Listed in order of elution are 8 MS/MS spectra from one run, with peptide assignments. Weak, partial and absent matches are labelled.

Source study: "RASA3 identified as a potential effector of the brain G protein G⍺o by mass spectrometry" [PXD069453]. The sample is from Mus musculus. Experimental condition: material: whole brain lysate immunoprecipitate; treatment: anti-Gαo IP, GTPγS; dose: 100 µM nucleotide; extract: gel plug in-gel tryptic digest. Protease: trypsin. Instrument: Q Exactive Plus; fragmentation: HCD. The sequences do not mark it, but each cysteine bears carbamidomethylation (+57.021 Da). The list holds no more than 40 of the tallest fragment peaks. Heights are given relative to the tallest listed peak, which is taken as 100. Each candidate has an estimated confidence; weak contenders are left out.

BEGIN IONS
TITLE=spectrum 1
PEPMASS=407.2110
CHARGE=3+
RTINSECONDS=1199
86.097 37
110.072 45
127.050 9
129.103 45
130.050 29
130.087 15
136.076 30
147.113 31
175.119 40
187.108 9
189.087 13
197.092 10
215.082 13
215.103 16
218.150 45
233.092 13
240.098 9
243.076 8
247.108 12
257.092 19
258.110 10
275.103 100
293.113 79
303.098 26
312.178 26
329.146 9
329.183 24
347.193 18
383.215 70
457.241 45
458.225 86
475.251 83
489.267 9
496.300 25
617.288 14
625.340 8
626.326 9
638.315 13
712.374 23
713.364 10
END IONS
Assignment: AYEMTKLAHR
Posterior probability: 65%
Not ruled out: DTEKEKGEVGK (confidence 10%); anything else (confidence 25%)
Matched peaks, assuming the first:
m/z 383.215: y3+
m/z 110.072: Imm-H
m/z 175.119: y1+
m/z 86.097: Imm-L/I
m/z 136.076: Imm-Y
m/z 312.178: y2+
m/z 496.300: y4+
m/z 329.183: y8+++

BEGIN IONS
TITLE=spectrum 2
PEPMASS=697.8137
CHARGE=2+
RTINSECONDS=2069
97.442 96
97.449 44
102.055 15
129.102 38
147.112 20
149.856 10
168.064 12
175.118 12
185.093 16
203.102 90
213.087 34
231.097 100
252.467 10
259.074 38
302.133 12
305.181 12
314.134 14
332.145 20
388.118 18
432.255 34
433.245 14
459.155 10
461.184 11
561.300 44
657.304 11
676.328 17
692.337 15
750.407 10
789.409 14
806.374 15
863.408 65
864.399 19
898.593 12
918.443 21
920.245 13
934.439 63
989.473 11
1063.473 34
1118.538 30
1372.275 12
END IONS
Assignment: TETEAGNMGAGASAK
Posterior probability: 99%
PTMs: none
Theoretical neutral mass: 1393.6144 Da
Bonds covered: 10 of 14
Protein: Inositol-tetrakisphosphate 1-kinase (Itpk1, Q8BYN3)
Residues: 374-388
Taxon: Mus musculus
Matched peaks:
m/z 231.097: b2+
m/z 203.102: a2+
m/z 863.408: y10+
m/z 934.439: y11+
m/z 561.300: y7+
m/z 129.102: y1-H2O+
m/z 1063.473: y12+
m/z 213.087: b2-H2O+
m/z 147.112: y1+
m/z 332.145: b3+
m/z 102.055: Imm-E
m/z 806.374: y9+
m/z 692.337: y8+
m/z 314.134: b3-H2O+
m/z 433.245: y5+
m/z 305.181: y3+
m/z 302.133: internal TEA
m/z 461.184: b4+

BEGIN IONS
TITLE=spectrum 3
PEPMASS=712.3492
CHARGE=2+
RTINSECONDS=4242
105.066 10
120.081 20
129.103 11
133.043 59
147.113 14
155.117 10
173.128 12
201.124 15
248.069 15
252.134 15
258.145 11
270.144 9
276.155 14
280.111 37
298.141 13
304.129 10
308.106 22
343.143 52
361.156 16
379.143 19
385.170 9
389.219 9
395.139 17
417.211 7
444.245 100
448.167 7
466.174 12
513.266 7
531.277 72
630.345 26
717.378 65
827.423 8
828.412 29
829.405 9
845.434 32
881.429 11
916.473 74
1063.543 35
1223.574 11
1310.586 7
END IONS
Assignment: LSCFAQSVSPAEK
Posterior probability: 99%
PTMs: only the fixed ones
Theoretical neutral mass: 1422.6813 Da
Bonds covered: 10 of 12
Protein: Fascin (Fscn1, Q61553)
Residues: 119-131
Taxon: Mus musculus
Matched peaks:
m/z 444.245: y4+
m/z 916.473: y9+
m/z 531.277: y5+
m/z 717.378: y7+
m/z 133.043: Imm-C(cam)
m/z 343.143: b3-H2O+
m/z 280.111: internal CF-CO
m/z 1063.543: y10+
m/z 845.434: y8+
m/z 828.412: y8-NH3+
m/z 630.345: y6+
m/z 308.106: internal CF
m/z 120.081: Imm-F
m/z 379.143: internal CFA
m/z 395.139: internal SCF
m/z 361.156: b3+
m/z 248.069: internal SC
m/z 201.124: b2+
m/z 276.155: y2+
m/z 147.113: y1+
m/z 298.141: internal PAE
m/z 466.174: internal SCFA
m/z 173.128: a2+
m/z 258.145: y2-H2O+
m/z 129.103: y1-H2O+
m/z 1223.574: y11+
m/z 385.170: internal SPAE
m/z 827.423: y8-H2O+
m/z 513.266: y5-H2O+

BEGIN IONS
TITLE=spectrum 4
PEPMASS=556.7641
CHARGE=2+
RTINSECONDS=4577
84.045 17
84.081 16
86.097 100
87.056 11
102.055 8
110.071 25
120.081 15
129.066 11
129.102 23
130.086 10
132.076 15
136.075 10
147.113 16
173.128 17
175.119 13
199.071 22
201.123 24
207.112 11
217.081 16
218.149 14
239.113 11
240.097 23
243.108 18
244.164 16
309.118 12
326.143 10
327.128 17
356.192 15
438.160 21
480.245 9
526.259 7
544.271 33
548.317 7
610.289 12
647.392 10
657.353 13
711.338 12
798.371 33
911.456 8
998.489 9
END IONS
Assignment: (-17.03)-QQSEISTHSI
Posterior probability: 99%
PTMs: cyclisation to pyroglutamate on the N-terminus
Theoretical neutral mass: 1111.5146 Da
Bonds covered: 5 of 9
Protein: Ras GTPase-activating protein 3 (Rasa3, Q60790)
Residues: 825-834
Taxon: Mus musculus
Matched peaks:
m/z 86.097: Imm-L/I
m/z 544.271: y5+
m/z 110.071: Imm-H
m/z 201.123: y2-H2O+
m/z 240.097: b2+
m/z 199.071: internal SE-H2O
m/z 438.160: b4-H2O+
m/z 327.128: b3+
m/z 84.045: a1+
m/z 217.081: internal SE
m/z 356.192: y3+
m/z 657.353: y6+
m/z 309.118: b3-H2O+
m/z 239.113: internal TH
m/z 326.143: internal STH
m/z 102.055: Imm-E
m/z 526.259: y5-H2O+
Likely also present: ISISTSGGSFR (2+, m/z 556.29): y1+ 175.119, y6+ 610.289, y7+ 711.338, y8+ 798.371, y9+ 911.456, y10+ 998.489

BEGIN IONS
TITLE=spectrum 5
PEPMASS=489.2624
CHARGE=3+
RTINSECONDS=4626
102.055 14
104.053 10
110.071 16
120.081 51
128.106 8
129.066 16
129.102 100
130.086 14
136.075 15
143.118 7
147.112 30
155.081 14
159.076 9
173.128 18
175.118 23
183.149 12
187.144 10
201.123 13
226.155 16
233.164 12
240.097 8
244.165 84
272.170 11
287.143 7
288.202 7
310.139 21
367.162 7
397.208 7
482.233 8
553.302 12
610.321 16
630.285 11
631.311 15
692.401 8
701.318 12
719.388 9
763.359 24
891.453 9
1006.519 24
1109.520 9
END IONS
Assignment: LSMKPLGEGPPDPK
Posterior probability: 90%
PTMs: none
Theoretical neutral mass: 1464.7647 Da
Bonds covered: 6 of 13
Protein: Brefeldin A-inhibited guanine nucleotide-exchange protein 2 (Arfgef2, A2A5R2)
Residues: 391-404
Taxon: Mus musculus
Matched peaks:
m/z 129.102: y1-H2O+
m/z 244.165: y2+
m/z 147.112: y1+
m/z 1006.519: y10+
m/z 310.139: internal PPD
m/z 173.128: a2+
m/z 610.321: y6+
m/z 226.155: y2-H2O+
m/z 130.086: y1-NH3+
m/z 102.055: Imm-E
m/z 201.123: b2+
m/z 553.302: y5+
m/z 104.053: Imm-M
m/z 891.453: y9-H2O+
m/z 367.162: internal GPPD
m/z 397.208: internal PLGE

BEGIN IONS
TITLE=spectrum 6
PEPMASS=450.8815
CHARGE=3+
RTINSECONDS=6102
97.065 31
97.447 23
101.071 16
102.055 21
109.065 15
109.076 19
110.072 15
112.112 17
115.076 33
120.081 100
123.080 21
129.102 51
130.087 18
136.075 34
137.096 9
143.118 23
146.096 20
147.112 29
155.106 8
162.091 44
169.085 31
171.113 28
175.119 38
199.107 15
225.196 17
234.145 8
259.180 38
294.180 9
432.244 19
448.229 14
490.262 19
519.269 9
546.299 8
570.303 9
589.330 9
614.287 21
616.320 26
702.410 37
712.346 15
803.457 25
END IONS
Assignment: GLQECFPAICR
Posterior probability: 99%
PTMs: only the fixed ones
Theoretical neutral mass: 1349.6220 Da
Bonds covered: 5 of 10
Protein: WD repeat-containing protein 7 (Wdr7, Q920I9)
Residues: 1344-1354
Taxon: Mus musculus
Matched peaks:
m/z 120.081: Imm-F
m/z 175.119: y1+
m/z 171.113: b2+
m/z 616.320: y5+
m/z 143.118: a2+
m/z 102.055: Imm-E
m/z 101.071: Imm-Q
m/z 448.229: y3+
m/z 519.269: y4+

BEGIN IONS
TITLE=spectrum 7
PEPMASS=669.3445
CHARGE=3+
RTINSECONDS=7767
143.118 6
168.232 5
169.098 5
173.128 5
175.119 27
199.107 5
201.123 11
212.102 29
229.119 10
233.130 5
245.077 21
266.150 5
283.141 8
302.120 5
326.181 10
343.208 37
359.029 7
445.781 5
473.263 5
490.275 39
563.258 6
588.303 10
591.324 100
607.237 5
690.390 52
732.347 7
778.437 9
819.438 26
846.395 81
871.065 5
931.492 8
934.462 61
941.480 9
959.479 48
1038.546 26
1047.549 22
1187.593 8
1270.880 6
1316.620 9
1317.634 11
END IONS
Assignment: KGSISDGSNILDEVTFPAR
Posterior probability: 99%
PTMs: none
Theoretical neutral mass: 2005.0116 Da
Bonds covered: 12 of 18
Protein: Membrane protein MLC1 (Mlc1, Q8VHK5)
Residues: 181-199
Taxon: Mus musculus
Matched peaks:
m/z 591.324: y5+
m/z 846.395: b9+
m/z 934.462: y8+
m/z 690.390: y6+
m/z 959.479: b10+
m/z 490.275: y4+
m/z 343.208: y3+
m/z 175.119: y1+
m/z 819.438: y7+
m/z 1047.549: y9+
m/z 245.077: internal DE
m/z 1317.634: b13+ M+1
m/z 201.123: internal SI
m/z 229.119: internal LD
m/z 588.303: b6+
m/z 326.181: y3-NH3+
m/z 1316.620: b13+
m/z 941.480: b10-H2O+
m/z 1187.593: b12+
m/z 732.347: b8+
m/z 169.098: b2-NH3+
m/z 473.263: b5+
m/z 173.128: internal SI-CO

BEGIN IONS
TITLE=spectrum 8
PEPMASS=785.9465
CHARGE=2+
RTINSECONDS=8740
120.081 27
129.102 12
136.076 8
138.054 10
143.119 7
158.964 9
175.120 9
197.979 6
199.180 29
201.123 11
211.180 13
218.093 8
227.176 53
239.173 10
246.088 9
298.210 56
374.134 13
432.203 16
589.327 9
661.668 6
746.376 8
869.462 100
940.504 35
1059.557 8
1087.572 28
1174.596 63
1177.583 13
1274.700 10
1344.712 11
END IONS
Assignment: ILAVSFAPLVQPCR
Posterior probability: 90%
PTMs: only the fixed ones
Theoretical neutral mass: 1569.8701 Da
Bonds covered: 8 of 13
Protein: Protein-L-isoaspartate O-methyltransferase domain-containing protein 2 (Pcmtd2, Q8BHD8)
Residues: 211-224
Taxon: Mus musculus
Matched peaks:
m/z 869.462: y7+
m/z 1174.596: y10+
m/z 298.210: b3+
m/z 227.176: b2+
m/z 940.504: y8+
m/z 199.180: a2+
m/z 1087.572: y9+
m/z 120.081: Imm-F
m/z 432.203: y3+
m/z 1344.712: y12+
m/z 175.120: y1+